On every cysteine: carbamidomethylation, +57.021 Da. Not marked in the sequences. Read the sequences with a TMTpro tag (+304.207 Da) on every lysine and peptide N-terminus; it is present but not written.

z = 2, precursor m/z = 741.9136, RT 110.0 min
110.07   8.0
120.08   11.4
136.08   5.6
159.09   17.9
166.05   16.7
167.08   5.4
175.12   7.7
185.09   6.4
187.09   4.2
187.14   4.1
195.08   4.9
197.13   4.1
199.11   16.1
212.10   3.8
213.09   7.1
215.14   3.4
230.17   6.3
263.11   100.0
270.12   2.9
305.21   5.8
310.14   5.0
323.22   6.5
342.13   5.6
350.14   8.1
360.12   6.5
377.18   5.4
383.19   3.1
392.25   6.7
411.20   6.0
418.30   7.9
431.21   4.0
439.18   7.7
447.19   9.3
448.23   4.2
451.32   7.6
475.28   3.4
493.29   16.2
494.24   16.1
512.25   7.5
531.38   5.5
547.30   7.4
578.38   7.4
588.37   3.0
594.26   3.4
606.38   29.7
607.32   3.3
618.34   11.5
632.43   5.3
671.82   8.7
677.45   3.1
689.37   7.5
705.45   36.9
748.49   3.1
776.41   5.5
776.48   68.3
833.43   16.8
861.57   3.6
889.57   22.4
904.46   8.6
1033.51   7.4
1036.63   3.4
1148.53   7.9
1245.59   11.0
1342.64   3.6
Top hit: STIVAIFPSPM[Oxidation] [secure]
Precursor mass error: +0.1 ppm; Cleavages seen: 10 of 10; Precursor neutral mass: 1481.813 Da; Specificity: one end was not made by the enzyme; Stretches of unproven order: none
Annotation: 263.11 is y(2) | 776.48 is b(5) | 705.45 is b(4) | 606.38 is b(3) | 889.57 is b(6) | 166.05 is y(1) | 493.29 is b(2) | 199.11 is y(2)-CH4SO | 120.08 is immonium F | 447.19 is y(4) | 350.14 is y(3) | 578.38 is a(3) | 392.25 is b(1) | 185.09 is internal PS | 305.21 is whole tag | 167.08 is internal PS-H2O | 187.14 is internal TI-CO | 197.13 is internal TI-H2O | 861.57 is a(6) | 594.26 is y(5) | 215.14 is internal TI | 475.28 is b(2)-H2O | 1036.63 is b(7) | 677.45 is a(4) | 748.49 is a(5) | 383.19 is y(4)-CH4SO | 588.37 is b(3)-H2O

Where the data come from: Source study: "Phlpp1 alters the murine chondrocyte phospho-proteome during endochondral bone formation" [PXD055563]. Sample origin: Mus musculus. Conditions of this sample: material: chondrocytes; extract: total protein (unenriched); fraction: 03. Proteolytic enzyme: trypsin. Spectrometer: Orbitrap Fusion Lumos.